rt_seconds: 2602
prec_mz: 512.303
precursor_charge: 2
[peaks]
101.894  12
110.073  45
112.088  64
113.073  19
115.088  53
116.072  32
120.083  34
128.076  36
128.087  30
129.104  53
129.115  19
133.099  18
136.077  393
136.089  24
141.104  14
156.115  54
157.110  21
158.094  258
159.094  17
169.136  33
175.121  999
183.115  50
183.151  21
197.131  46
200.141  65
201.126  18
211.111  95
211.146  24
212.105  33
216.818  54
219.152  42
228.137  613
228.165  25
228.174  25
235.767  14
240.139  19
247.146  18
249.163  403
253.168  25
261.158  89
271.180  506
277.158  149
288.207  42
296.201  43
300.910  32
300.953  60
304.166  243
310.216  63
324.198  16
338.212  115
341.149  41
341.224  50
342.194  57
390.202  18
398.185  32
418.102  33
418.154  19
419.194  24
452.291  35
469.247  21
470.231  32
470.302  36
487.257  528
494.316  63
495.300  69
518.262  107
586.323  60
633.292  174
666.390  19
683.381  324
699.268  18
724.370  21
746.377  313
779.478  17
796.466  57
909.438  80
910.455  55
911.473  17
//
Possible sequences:
1. LNLPVPENK | 99%
Modifications: none
Theoretical neutral mass: 1022.5760 Da
Share of listed intensity explained: 29%
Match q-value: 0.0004
Observed mass: 1022.591 Da
Stretches of unproven order: L1-N2, N8-K9
Annotation: y1-H2O = 129.104, a2 = 200.141, b2-NH3 = 211.111, b2 = 228.137, y2 = 261.158, internal-LPV = 310.216, b3-NH3 = 324.198, internal-PEN = 341.149, b3 = 341.224, y6++ = 342.194, y3 = 390.202, y4-H2O = 469.247, y4-NH3 = 470.231, y4 = 487.257, y5 = 586.323, y6 = 683.381, y7 = 796.466

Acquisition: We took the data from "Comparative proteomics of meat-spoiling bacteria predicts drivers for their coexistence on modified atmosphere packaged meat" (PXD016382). Conditions of this sample: material: bacterial cells; medium: meat simulation medium; time: exponential growth phase. The digest was prepared with trypsin. How were the spectra acquired? On Q Exactive HF-X, using HCD.